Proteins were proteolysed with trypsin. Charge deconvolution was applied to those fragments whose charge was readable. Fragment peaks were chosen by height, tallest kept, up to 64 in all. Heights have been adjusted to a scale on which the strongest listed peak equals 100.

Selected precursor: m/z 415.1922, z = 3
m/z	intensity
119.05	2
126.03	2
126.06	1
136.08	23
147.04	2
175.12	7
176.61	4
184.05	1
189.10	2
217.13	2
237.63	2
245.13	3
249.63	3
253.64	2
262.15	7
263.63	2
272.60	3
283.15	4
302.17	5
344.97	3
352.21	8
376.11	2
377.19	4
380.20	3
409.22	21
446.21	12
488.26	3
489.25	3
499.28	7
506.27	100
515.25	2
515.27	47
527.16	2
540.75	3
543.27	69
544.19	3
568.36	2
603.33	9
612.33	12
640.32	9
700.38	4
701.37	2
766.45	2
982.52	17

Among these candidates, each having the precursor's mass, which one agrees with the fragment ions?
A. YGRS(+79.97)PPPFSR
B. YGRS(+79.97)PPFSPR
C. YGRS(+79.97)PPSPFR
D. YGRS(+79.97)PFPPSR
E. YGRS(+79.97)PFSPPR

The answer is A. Counting the matched b and y ions gives 13 for A, 11 for B, 11 for C, 10 for D and 9 for E.

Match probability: 99%
Peak annotations:
175.12 → y1+
262.15 → y2+
409.22 → y3+
506.27 → y4+
253.64 → y4++
603.33 → y5+
302.17 → y5++
700.38 → y6+
540.75 → y9++
377.19 → b3+
189.10 → b3++
544.19 → b4+
272.60 → b4++
245.13 → y2-NH3+
488.26 → y4-H2O+
489.25 → y4-NH3+
982.52 → y9-H3PO4+
446.21 → b4-H3PO4+
527.16 → b4-NH3+
543.27 → b5-H3PO4+
640.32 → b6-H3PO4+
136.08 → imm(Y)